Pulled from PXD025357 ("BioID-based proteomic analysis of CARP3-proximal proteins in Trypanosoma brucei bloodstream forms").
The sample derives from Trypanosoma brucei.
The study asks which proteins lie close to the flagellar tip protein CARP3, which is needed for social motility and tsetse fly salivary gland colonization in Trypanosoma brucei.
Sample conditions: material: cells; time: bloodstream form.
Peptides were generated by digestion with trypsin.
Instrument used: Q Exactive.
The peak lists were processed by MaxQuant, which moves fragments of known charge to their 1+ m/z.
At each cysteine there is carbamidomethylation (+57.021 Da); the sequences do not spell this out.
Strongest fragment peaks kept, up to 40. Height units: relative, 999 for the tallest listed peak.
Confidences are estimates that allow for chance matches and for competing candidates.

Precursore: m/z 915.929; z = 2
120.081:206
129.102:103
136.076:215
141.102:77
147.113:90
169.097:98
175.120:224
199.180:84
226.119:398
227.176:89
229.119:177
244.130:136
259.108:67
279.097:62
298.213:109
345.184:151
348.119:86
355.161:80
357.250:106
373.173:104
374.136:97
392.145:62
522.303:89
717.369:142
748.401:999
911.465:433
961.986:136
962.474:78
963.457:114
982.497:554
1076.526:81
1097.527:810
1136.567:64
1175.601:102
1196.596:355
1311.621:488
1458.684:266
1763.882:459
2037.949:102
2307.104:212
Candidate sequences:
1. GSVEFDVDAYPEYALR | almost certain
Calculated mass: 1829.8472 Da; Bond coverage: 10 of 15; Taxon: Trypanosoma brucei; Precursor neutral mass: 1829.843 Da; Order taken from the database: G1-V3, P11-E12, Y13-L15
Matched peaks: 748.401: y6 | 1097.527: y9 | 982.497: y8 | 1311.621: y11 | 911.465: y7 | 226.119: b3-H2O | 1196.596: y10 | 1458.684: y12 | 175.120: y1 | 136.076: Y immonium | 120.081: F immonium | 229.119: VE internal | 244.130: b3 | 373.173: b4 | 374.136: EFD-H2O internal | 522.303: y4 | 355.161: b4-H2O | 392.145: EFD internal